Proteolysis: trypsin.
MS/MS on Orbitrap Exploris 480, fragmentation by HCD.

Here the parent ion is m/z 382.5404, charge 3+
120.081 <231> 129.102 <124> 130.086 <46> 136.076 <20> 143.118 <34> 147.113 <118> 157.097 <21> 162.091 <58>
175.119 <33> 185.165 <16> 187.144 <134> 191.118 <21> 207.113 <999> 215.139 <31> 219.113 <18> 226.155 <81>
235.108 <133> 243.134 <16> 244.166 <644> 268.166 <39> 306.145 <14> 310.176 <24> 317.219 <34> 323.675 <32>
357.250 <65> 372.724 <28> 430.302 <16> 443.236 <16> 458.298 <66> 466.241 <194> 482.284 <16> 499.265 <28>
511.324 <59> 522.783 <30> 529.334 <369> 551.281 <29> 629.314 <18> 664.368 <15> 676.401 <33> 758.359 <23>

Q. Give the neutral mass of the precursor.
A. Computed: 1144.599 Da. Method: (m/z − 1.00728) × 3.

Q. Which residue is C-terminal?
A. Arginine [R].

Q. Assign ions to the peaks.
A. {"175.119": "y1", "323.675": "y4++", "466.241": "y7++", "522.783": "y8++", "215.139": "b2", "443.236": "y3-NH3", "629.314": "y4-NH3", "758.359": "y5-NH3", "187.144": "a2", "244.166": "a3"}

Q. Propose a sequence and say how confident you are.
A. TLGVEWERR
Reliability: high
Other contenders: none found

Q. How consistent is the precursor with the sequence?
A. The theoretical m/z is 382.5402, which gives an error of +0.4 ppm.

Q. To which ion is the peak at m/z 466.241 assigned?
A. You are looking at y7++ at m/z 466.241, which corresponds to the last 7 residues (GVEWERR), charge 2+.

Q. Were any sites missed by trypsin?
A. n = 1; after R8.

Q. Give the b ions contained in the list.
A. b2.